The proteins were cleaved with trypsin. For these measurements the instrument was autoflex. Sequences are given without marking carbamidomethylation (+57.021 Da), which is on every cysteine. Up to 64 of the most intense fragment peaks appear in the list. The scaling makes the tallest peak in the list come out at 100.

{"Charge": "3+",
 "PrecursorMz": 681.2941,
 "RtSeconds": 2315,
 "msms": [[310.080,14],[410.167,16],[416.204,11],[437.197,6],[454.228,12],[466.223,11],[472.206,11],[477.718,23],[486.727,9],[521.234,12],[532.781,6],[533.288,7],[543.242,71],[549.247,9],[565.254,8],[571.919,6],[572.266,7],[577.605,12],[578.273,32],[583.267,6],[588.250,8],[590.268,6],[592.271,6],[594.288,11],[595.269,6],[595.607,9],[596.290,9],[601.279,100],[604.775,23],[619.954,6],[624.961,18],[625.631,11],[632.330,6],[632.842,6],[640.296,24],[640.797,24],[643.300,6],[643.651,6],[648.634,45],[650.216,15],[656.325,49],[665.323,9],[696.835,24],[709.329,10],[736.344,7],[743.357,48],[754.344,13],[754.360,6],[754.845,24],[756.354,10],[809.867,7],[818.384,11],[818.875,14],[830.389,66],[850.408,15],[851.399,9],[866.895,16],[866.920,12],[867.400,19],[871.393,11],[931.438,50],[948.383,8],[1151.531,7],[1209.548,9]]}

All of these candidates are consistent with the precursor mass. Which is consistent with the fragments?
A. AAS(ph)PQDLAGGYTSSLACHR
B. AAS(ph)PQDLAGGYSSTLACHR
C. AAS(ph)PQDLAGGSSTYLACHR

Choice A, AAS(ph)PQDLAGGYTSSLACHR.

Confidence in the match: 0.99
Fragment ions: b3 = 310.080; int PQDL = 454.228; y8++ = 466.223; y3 = 472.206; y4 = 543.242; y16+++ = 578.273; y11++ = 604.775; y12++ = 640.296; y12++ 13C = 640.797; prec-H3PO4+++ = 648.634; b6 = 650.216; y5 = 656.325; b7-H3PO4 = 665.323; y13++ = 696.835; y6 = 743.357; y14++ = 754.344; y14++ 13C = 754.845; y15-NH3++ = 809.867; y15++ = 818.384; y7 = 830.389; b10-H3PO4 = 850.408; y16++ = 866.895; y16++ 13C = 867.400; y8 = 931.438; b10 = 948.383; y10 = 1151.531